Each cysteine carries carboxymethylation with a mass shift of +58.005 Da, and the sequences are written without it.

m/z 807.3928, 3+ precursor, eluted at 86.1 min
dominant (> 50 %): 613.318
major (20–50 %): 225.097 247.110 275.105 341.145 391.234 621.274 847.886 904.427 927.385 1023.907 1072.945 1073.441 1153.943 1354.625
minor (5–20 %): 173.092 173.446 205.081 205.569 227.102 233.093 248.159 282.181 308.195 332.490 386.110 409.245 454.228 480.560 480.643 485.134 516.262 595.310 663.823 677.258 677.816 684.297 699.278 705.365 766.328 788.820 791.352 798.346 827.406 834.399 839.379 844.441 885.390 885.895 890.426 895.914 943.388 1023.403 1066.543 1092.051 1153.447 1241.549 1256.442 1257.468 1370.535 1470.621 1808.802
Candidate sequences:
1. SHCIAEVEKDAIPENLPPLTAD (0.99)
Mods: only the fixed ones
Elemental formula: C104H166N26O38S
Mass error: -0.5 ppm
Share of listed intensity explained: 59%
Backbone bonds with an ion: 11 of 21
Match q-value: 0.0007
Protein: Albumin (ALB, P02769)
Protein positions: 310-331
Species: Bos taurus
Peptide ends: one end was not made by the enzyme
Residues whose order the peaks leave open: S1-H2, I4-E6, K9-A11, P13-N15, P18-T20, A21-D22
Interpreted peaks: 173.092 TA internal, 205.081 y2, 225.097 b2, 227.102 PE internal, 247.110 CI-CO internal, 275.105 CI internal, 282.181 AIP internal, 308.195 LPP internal, 341.145 PEN internal, 386.110 b3, 409.245 PPLT internal, 454.228 IPEN internal, 516.262 y5, 595.310 y6-H2O, 613.318 y6, 621.274 b11(2+), 677.816 b12(2+), 699.278 b6, 798.346 b7, 839.379 b15-NH3(2+), 847.886 b15(2+), 895.914 b16-NH3(2+), 904.427 b16(2+), 927.385 b8, 1066.543 y10, 1241.549 b11, 1354.625 b12

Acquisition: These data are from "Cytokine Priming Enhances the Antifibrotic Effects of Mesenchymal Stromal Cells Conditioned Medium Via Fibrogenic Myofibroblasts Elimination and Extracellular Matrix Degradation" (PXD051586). Sample organism: Homo sapiens. Recorded for this sample: strain: adipose-derived mesenchymal stromal cells; material: conditioned medium; treatment: none (resting); extract: proteins retained on 3 kDa filter. Proteins were digested with trypsin. The experiment used Orbitrap Fusion as its mass spectrometer.